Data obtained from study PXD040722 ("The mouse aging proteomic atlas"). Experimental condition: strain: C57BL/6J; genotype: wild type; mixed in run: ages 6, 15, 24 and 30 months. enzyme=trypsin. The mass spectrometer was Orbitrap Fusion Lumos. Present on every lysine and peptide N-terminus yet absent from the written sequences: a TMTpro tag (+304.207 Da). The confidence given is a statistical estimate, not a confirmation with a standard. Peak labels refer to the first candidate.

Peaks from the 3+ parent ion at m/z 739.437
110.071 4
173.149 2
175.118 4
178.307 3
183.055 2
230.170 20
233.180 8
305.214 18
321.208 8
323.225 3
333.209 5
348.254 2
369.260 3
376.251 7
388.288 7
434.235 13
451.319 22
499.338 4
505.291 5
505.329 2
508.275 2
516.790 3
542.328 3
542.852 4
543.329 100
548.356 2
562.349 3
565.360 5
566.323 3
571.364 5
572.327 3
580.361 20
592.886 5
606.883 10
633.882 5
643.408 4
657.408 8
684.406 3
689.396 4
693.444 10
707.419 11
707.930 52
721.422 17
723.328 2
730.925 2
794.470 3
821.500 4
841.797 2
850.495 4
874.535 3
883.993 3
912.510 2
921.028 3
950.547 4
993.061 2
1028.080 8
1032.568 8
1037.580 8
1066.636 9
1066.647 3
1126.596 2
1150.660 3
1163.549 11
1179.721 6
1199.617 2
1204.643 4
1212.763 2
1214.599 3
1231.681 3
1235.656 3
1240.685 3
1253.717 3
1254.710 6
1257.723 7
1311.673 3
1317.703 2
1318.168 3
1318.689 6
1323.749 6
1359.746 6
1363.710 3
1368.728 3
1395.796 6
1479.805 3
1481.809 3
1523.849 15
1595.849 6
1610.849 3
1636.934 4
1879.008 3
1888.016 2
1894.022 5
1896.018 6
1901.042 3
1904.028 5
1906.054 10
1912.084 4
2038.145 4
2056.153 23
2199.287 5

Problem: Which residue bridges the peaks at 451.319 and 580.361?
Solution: The gap comes to 129.042. The residue that fits is glutamate (E), residue mass 129.043.

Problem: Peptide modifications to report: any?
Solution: No modification to report.

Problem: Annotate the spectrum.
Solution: 305.214 (intact tag), 348.254 (a1), 376.251 (b1), 451.319 (y1), 505.291 (b2), 562.349 (y2-H2O), 580.361 (y2), 633.882 (b6²⁺), 689.396 (b7-H2O²⁺), 693.444 (y3), 821.500 (y4), 912.510 (y10-NH3²⁺), 921.028 (y10²⁺), 950.547 (y5), 1037.580 (y6), 1066.636 (b4), 1150.660 (y7), 1179.721 (b5), 1395.796 (b7), 1523.849 (b8), 1636.934 (b9)

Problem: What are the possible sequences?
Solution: AEKELSEQIEK, near certain, 99%

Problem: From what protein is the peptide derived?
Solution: Ezrin (Ezr, P26040), residues 361 to 371.

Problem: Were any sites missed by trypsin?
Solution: Number missed: 1, directly after K3.

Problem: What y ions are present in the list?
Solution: y1, y2, y3, y4, y5, y6, y7 and y10.

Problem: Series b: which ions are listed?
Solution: b1, b2, b4, b5, b6, b7, b8 and b9.